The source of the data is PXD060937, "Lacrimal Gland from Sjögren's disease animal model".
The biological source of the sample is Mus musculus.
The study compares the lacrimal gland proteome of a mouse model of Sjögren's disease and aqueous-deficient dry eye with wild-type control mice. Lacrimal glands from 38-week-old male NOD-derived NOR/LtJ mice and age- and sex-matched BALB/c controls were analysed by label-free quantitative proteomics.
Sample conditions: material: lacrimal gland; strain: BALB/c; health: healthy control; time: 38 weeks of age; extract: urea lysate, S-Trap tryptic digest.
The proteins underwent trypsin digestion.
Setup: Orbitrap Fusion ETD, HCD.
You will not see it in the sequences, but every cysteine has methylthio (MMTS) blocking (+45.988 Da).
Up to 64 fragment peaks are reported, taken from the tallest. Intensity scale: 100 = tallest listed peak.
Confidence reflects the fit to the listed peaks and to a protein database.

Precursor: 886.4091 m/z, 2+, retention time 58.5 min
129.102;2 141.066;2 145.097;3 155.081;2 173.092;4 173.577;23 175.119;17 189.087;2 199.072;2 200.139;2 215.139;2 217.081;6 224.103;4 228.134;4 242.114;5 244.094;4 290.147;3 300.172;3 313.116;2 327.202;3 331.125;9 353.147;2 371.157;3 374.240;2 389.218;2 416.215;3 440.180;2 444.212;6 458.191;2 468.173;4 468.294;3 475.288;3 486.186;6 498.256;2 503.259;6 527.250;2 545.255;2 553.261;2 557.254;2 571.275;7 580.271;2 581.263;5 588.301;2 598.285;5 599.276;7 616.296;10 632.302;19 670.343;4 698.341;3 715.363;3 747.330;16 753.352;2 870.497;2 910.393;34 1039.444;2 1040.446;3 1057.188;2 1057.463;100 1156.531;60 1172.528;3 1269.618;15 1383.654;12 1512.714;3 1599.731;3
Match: ATSENLVFYDENVDR
Chance of being right: 99%
Modifications: none | Elemental formula: C76H114N20O29 | Calculated mass: 1770.8061 Da | Matched intensity: 80% | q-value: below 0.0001 | Order not shown by the fragments: A1-T2
Interpreted peaks: 175.119: y1, 290.147: y2, 389.218: y3, 503.259: y4, 632.302: y5, 747.330: y6, 910.393: y7, 1057.463: y8, 1156.531: y9, 1269.618: y10, 1383.654: y11, 1512.714: y12, 1599.731: y13, 173.092: b2, 616.296: b6, 715.363: b7, 1039.444: y8-H2O, 1040.446: y8-NH3, 155.081: b2-H2O, 242.114: b3-H2O, 371.157: b4-H2O, 486.186: b5-NH3, 598.285: b6-H2O, 698.341: b7-NH3, 145.097: a2, 588.301: a6, 189.087: internal-TS, 199.072: internal-SE-H2O, 200.139: internal-NL-CO, 217.081: internal-SE, 228.134: internal-NL, 244.094: internal-EN, 313.116: internal-SEN-H2O, 327.202: internal-NLV, 331.125: internal-SEN, 444.212: internal-SENL, 458.191: internal-DENV